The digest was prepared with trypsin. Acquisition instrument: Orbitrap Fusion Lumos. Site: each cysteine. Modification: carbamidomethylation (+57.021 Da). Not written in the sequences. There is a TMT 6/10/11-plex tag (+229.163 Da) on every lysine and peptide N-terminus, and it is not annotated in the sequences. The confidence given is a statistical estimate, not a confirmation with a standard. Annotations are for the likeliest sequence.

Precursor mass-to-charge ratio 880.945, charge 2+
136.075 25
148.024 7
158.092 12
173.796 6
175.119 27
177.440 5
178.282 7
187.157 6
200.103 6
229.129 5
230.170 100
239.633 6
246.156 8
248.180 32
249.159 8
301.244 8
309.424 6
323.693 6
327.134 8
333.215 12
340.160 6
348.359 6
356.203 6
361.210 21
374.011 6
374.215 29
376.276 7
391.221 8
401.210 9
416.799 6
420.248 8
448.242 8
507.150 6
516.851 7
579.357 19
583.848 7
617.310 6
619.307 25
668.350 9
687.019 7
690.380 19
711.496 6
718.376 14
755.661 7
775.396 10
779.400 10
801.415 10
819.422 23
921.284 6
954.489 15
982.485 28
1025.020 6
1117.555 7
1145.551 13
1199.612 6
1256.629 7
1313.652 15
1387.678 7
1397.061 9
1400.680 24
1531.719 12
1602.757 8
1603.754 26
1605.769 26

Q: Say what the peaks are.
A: 175.119 is y1, 246.156 is y2, 374.215 is y3, 779.400 is y6, 1199.612 is y10, 1256.629 is y11, 1313.652 is y12, 1400.680 is y13, 361.210 is b1, 448.242 is b2, 619.307 is b5, 718.376 is b6, 819.422 is b7, 982.485 is b8, 1145.551 is b9, 1387.678 is b11, 158.092 is y1-NH3, 229.129 is y2-NH3, 356.203 is y3-H2O, 801.415 is b7-H2O, 333.215 is a1, 420.248 is a2, 690.380 is a6, 954.489 is a8, 1117.555 is a9, 200.103 is internal QA, 327.134 is internal YY, 136.075 is imm(Y), 230.170 is whole tag

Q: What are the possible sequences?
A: MSGGGVTYYLEQAR [0.99]

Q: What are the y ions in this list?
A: y1, y2, y3, y6, y10, y11, y12 and y13.

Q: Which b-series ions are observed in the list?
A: b1, b2, b5, b6, b7, b8, b9 and b11.